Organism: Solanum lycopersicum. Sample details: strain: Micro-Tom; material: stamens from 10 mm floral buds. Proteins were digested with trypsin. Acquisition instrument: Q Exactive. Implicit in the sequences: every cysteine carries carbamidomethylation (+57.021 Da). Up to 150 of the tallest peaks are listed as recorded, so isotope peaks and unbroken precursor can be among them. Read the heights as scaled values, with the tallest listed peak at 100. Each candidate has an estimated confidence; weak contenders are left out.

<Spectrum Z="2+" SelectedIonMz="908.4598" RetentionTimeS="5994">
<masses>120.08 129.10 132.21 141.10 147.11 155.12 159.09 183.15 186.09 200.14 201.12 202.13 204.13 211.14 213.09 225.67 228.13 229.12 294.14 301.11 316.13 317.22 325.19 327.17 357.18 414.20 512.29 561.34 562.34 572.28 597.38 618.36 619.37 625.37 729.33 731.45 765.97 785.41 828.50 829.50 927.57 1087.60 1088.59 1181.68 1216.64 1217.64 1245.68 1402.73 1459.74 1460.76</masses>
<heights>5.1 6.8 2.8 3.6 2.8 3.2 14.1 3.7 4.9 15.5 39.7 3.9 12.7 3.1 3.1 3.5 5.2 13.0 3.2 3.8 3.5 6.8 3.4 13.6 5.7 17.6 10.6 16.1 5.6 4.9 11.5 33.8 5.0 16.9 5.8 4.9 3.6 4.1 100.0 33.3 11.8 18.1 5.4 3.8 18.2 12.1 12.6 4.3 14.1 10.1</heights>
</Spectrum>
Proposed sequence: DIQGWECVPLGPFLGK 99%
PTMs: only the fixed ones; Chemical formula: C84H126N20O23S; Share of listed intensity explained: 78%; Backbone bonds with an ion: 13 of 15; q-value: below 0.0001; Source protein: Fumarylacetoacetase (LOC101261704, A0A3Q7FZV2); Neutral mass: 1814.905 Da; Order not shown by the fragments: D1-I2, P12-F13
Fragment annotation:
| m/z | ion |
|---|---|
| 147.11 | y1 +K |
| 204.13 | y2 +G |
| 317.22 | y3 +L |
| 561.34 | y5 +PF |
| 618.36 | y6 +G |
| 731.45 | y7 +L |
| 828.50 | y8 +P |
| 927.57 | y9 +V |
| 1087.60 | y10 +C |
| 1216.64 | y11 +E |
| 1402.73 | y12 +W |
| 1459.74 | y13 +G |
| 229.12 | b2 +DI |
| 357.18 | b3 +Q |
| 414.20 | b4 +G |
| 729.33 | b6 +WE |
| 129.10 | y1-H2O |
| 201.12 | a2 |
| 183.15 | int. PL-CO |
| 186.09 | int. QG |
| 211.14 | int. PL |
| 316.13 | int. WE |
| 512.29 | int. PLGPF |
| 625.37 | int. PLGPFL |
| 120.08 | imm. F |
| 159.09 | imm. W |
| 202.13 | a2 isotope |
| 562.34 | y5 isotope |
| 619.37 | y6 isotope |
| 829.50 | y8 isotope |
| 1088.59 | y10 isotope |